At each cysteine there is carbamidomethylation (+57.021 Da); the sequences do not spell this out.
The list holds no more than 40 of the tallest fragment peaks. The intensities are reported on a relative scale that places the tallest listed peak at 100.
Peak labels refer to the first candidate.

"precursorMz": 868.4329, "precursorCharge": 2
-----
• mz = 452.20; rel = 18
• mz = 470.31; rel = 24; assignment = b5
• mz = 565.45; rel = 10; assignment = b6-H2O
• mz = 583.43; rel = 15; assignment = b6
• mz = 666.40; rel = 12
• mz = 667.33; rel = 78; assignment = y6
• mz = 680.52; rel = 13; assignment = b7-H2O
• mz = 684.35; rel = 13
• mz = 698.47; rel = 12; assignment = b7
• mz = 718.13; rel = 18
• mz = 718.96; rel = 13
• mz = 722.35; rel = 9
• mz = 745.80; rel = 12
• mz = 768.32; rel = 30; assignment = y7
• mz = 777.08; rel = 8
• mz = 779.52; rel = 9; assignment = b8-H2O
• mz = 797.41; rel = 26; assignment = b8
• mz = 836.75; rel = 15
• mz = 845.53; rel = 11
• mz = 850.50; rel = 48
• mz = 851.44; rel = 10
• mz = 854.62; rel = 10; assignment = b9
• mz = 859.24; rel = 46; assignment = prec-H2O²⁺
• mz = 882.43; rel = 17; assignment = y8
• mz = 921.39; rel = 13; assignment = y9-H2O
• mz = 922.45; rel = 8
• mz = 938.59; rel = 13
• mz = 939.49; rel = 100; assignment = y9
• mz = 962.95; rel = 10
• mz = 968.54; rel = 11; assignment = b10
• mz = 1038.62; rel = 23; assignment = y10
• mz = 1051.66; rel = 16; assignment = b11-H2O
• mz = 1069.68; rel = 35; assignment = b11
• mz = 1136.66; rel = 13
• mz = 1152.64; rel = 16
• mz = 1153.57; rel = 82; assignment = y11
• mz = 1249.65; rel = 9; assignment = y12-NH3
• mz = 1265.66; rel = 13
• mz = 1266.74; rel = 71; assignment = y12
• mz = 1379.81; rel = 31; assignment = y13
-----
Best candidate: EGAVIIDVGNTPDENGK[Label:13C(6)15N(2)] (confident)
PTMs: a heavy SILAC label on K17
Elemental formula: C66[13C]6H118N18[15N]2O29
Monoisotopic mass: 1734.8516 Da
Mass error: -0.2 ppm
Intensity explained: 72%
Bonds covered: 8 of 16
From protein: Bifunctional protein FolD (folD, A6QFS2)
Protein positions: 222-238
Protein's organism: Staphylococcus aureus
Precursor neutral mass: 1734.851 Da

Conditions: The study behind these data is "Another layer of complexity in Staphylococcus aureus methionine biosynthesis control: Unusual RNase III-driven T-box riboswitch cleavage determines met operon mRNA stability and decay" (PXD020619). The sample under study is from Staphylococcus aureus subsp. aureus str. Newman. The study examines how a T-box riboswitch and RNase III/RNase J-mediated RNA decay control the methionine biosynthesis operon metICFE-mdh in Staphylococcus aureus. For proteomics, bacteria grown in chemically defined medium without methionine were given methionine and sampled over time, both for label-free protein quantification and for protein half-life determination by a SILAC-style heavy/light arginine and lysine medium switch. The sample: strain: Newman; material: cells; medium: chemically defined medium without methionine; treatment: methionine addition after methionine deprivation; dose: 10 mM methionine. Proteins were digested with trypsin. Fragments were measured at unit resolution, so match them within 0.5 m/z.